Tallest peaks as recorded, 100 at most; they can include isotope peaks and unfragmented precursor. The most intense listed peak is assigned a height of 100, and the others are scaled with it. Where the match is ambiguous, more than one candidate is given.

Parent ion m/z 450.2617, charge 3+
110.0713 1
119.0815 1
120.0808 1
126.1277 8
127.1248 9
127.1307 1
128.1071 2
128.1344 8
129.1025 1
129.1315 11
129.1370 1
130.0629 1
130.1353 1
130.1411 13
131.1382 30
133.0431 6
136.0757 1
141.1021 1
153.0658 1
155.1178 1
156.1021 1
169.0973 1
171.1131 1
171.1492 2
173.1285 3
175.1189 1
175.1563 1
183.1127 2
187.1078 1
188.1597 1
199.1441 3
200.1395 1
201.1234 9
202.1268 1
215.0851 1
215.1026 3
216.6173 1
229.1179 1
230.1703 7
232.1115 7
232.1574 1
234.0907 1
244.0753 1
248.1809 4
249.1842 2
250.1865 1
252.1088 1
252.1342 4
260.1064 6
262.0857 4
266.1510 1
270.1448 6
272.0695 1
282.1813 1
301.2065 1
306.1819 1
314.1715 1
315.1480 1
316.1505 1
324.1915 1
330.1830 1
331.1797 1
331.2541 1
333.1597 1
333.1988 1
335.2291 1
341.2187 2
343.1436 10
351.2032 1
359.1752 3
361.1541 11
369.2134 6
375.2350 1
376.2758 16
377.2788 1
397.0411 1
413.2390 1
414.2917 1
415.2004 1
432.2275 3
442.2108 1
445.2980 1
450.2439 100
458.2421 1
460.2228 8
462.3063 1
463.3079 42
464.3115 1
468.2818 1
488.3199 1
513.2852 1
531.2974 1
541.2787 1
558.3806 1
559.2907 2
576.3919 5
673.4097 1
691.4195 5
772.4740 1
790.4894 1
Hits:
  VTC(+57.02)VVVDISK(+229.16) (99%)
Precursor error: -0.2 ppm | Observed mass: 1347.763 Da
Labelled peaks: 376.28 [y1]; 463.31 [y2]; 232.16 [y2++]; 576.39 [y3]; 691.42 [y4]; 790.49 [y5]; 201.12 [b2]; 361.15 [b3]; 460.22 [b4]; 559.29 [b5]; 445.30 [y2-H2O]; 558.38 [y3-H2O]; 673.41 [y4-H2O]; 772.47 [y5-H2O]; 183.11 [b2-H2O]; 343.14 [b3-H2O]; 442.21 [b4-H2O]; 541.28 [b5-H2O]; 173.13 [a2]; 333.16 [a3]; 432.23 [a4]; 531.30 [a5]; 171.15 [internal VV-CO]; 187.11 [internal VD-CO]; 199.14 [internal VV]; 215.10 [internal VD]; 229.12 [internal DI]; 232.11 [internal C(+57.02)V-CO]; 234.09 [internal TC(+57.02)-CO]; 244.08 [internal TC(+57.02)-H2O]; 260.11 [internal C(+57.02)V]; 262.09 [internal TC(+57.02)]; 314.17 [internal VVD]; 316.15 [internal DIS]; 359.18 [internal C(+57.02)VV]; 413.24 [internal VVVD]; 458.24 [internal C(+57.02)VVV]; 133.04 [Imm-C(cam)]; 230.17 [tag ion]; 126.13 [reporter ion]; 127.12 [reporter ion]; 127.13 [reporter ion]; 128.13 [reporter ion]; 129.13 [reporter ion]; 129.14 [reporter ion]; 130.14 [reporter ion]; 130.14 [reporter ion]; 131.14 [reporter ion]; 202.13 [b2 13C]; 377.28 [y1 13C]; 464.31 [y2 13C]

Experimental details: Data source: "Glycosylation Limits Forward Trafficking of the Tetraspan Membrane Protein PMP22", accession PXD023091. In terms of species, the sample is from Homo sapiens. Sample details: strain: HEK293; material: cell lysate; treatment: anti-myc co-immunoprecipitation (PMP22 bait); extract: anti-myc immunoprecipitate; method: TMT 6-plex, MudPIT LC-MS/MS. Digestion protease: trypsin. Fragmented using HCD.